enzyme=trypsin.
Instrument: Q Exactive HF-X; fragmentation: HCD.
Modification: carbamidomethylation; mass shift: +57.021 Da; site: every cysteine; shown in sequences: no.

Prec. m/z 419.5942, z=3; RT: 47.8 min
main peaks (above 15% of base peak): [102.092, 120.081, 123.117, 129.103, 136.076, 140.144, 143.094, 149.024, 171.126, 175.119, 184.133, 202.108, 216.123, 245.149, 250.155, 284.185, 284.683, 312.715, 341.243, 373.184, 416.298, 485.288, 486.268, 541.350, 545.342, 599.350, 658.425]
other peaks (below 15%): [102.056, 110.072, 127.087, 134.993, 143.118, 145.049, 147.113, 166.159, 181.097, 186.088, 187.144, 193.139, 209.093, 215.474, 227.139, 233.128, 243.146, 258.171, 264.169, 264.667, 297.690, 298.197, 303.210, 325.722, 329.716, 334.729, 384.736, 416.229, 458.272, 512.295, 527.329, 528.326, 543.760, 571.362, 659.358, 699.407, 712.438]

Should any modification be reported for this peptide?
No reportable modification.

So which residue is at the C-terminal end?
Arginine, i.e. R.

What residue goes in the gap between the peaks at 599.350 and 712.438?
A gap of 113.088 fits leucine or isoleucine (L/I), residue mass 113.084.

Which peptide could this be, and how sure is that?
RDTLLLELKR
Posterior probability: 0.99

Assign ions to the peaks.
486.268 b4, 599.350 b5, 545.342 y4, 175.119 y1, 658.425 y5, 416.298 y3, 373.184 b3, 102.056 imm. E, 458.272 a4, 329.716 y5^2, 712.438 b6, 264.169 y4-H2O^2, 527.329 y4-H2O